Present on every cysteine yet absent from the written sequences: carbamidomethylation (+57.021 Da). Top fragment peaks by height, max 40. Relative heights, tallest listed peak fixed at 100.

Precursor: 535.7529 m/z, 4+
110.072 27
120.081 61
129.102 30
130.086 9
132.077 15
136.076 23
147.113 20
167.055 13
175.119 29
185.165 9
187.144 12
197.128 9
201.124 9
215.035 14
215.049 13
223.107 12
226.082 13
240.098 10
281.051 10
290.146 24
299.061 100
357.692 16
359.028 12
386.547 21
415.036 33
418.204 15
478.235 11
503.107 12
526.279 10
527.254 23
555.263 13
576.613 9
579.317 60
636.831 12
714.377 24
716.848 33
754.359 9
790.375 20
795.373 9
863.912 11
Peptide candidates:
#1 NQGNFFCDHRPVIHNER (almost certain)
Elemental formula: C91H134N32O27S
Cleavages seen: 8 of 16
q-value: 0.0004
Observed mass: 2138.982 Da
Order taken from the database: N1-N4, H9-I13, N15-E16
Explained peaks: 110.072 imm. H; 120.081 imm. F; 175.119 y1; 197.128 int PV; 226.082 b2-NH3; 386.547 y9³⁺; 418.204 y3; 478.235 y11³⁺; 527.254 y12³⁺; 555.263 y4; 579.317 y9²⁺; 636.831 y10²⁺; 716.848 y11²⁺; 790.375 y12²⁺; 863.912 y13²⁺

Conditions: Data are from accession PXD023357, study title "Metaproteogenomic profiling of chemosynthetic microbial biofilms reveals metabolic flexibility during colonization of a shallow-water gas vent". The protease here was trypsin.